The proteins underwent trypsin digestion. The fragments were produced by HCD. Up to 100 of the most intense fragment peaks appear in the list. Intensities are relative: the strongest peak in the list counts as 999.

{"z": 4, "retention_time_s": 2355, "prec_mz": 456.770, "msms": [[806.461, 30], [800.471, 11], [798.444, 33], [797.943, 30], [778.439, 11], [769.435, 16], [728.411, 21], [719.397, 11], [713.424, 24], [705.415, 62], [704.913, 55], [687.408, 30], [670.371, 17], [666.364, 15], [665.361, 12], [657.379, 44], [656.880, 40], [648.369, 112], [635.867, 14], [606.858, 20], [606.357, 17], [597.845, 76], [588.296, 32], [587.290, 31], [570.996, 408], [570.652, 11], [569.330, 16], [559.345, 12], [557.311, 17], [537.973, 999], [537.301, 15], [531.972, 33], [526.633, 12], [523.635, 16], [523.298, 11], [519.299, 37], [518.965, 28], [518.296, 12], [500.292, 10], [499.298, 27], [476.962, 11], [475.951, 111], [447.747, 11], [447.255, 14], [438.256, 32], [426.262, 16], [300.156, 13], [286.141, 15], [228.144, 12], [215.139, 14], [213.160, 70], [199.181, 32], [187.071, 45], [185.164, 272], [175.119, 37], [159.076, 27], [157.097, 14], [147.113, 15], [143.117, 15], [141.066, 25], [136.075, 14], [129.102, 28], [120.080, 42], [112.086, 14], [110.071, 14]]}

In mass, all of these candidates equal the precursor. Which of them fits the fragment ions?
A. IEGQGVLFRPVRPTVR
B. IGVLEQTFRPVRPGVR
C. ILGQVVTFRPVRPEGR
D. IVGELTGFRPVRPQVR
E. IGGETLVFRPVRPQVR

(D)
The b and y ions that match come to 3 for A, 5 for B, 4 for C, 14 for D and 5 for E.

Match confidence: 99%
Ion assignments: y1 = 175.12, y4 = 499.30, y7^2+ = 426.26, y10^2+ = 606.36, y11^2+ = 656.88, y11^3+ = 438.26, y12^2+ = 713.42, y12^3+ = 475.95, y13^3+ = 518.97, y14^2+ = 806.46, y14^3+ = 537.97, y15^3+ = 571.00, b2 = 213.16, b7 = 670.37, y9-NH3^2+ = 569.33, y10-NH3^2+ = 597.85, y11-NH3^2+ = 648.37, y12-NH3^2+ = 704.91, y13-NH3^2+ = 769.44, y14-NH3^2+ = 797.94, a2 = 185.16, internal VG-CO = 129.10, internal TG-H2O = 141.07, internal VG = 157.10, internal TG = 159.08, internal GE = 187.07, internal LT = 215.14, internal VGE = 286.14, internal GEL = 300.16, immonium R-NH3 = 112.09, immonium F = 120.08, y13^3+ M+1 = 519.30, y10^2+ M+1 = 606.86, y11^2+ M+1 = 657.38, y12-NH3^2+ M+1 = 705.42, y14-NH3^2+ M+1 = 798.44
Further peaks fit a co-eluting peptide: RAPFDLFENKK/3 at m/z 455.58, with y1 = 147.11, b2 = 228.14, y4 = 518.30, b5 = 587.29, y5 = 665.36, y6 = 778.44